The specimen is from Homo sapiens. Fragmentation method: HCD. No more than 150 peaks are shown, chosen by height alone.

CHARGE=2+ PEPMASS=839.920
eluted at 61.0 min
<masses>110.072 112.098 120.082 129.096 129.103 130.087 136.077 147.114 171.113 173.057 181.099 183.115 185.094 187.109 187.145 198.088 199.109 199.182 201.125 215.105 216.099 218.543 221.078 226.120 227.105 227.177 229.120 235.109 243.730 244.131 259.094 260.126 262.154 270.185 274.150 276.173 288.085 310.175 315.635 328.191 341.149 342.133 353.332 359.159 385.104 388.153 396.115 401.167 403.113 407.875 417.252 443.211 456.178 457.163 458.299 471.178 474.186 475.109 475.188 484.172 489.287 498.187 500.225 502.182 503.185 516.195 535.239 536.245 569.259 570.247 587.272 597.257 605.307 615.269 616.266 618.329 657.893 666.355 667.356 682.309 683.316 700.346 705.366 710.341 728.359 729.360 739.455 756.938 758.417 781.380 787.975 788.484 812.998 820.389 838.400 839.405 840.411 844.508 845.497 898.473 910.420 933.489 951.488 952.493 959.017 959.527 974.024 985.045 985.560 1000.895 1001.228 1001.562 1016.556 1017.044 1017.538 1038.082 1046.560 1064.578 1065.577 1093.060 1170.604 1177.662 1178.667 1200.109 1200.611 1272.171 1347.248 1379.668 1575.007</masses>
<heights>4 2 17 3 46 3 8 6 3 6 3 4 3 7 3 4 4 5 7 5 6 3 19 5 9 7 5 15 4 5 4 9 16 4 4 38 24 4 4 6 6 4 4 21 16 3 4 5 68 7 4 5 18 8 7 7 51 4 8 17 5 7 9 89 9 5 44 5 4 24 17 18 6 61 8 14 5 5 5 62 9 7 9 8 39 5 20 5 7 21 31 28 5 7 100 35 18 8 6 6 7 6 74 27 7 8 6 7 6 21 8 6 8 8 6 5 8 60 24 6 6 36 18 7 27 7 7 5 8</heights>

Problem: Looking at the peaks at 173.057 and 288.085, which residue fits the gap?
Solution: A residue mass of 115.027, that of aspartate (D), matches the observed gap of 115.028.

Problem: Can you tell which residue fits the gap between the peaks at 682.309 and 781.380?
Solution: The gap comes to 99.071. The residue that fits is valine (V), residue mass 99.068.

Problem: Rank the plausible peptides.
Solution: DGDDVIIIGVFKGESD 99%

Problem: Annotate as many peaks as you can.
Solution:
| m/z | ion |
|---|---|
| 120.082 | Imm-F |
| 171.113 | int. IG |
| 173.057 | b2 |
| 187.109 | int. DV-CO |
| 199.182 | int. II-CO |
| 215.105 | int. DV |
| 221.078 | y2 |
| 227.177 | int. II |
| 270.185 | int. IGV |
| 276.173 | int. FK |
| 288.085 | b3 |
| 328.191 | int. DVI |
| 385.104 | b4-H2O |
| 403.113 | b4 |
| 417.252 | int. IGVF |
| 474.186 | a5 |
| 475.188 | a5 iso1 |
| 484.172 | b5-H2O |
| 502.182 | b5 |
| 503.185 | b5 iso1 |
| 535.239 | y5 |
| 536.245 | y5 iso1 |
| 587.272 | a6 |
| 597.257 | b6-H2O |
| 615.269 | b6 |
| 616.266 | b6 iso1 |
| 682.309 | y6 |
| 683.316 | y6 iso1 |
| 710.341 | b7-H2O |
| 728.359 | b7 |
| 729.360 | b7 iso1 |
| 781.380 | y7 |
| 820.389 | y8-H2O |
| 898.473 | b9 |
| 933.489 | y9-H2O |
| 951.488 | y9 |
| 952.493 | y9 iso1 |
| 1046.560 | y10-H2O |
| 1064.578 | y10 |
| 1065.577 | y10 iso1 |
| 1177.662 | y11 |
| 1178.667 | y11 iso1 |

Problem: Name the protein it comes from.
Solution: Protein disulfide-isomerase A4 (PDIA4, P13667), residues 302 to 317.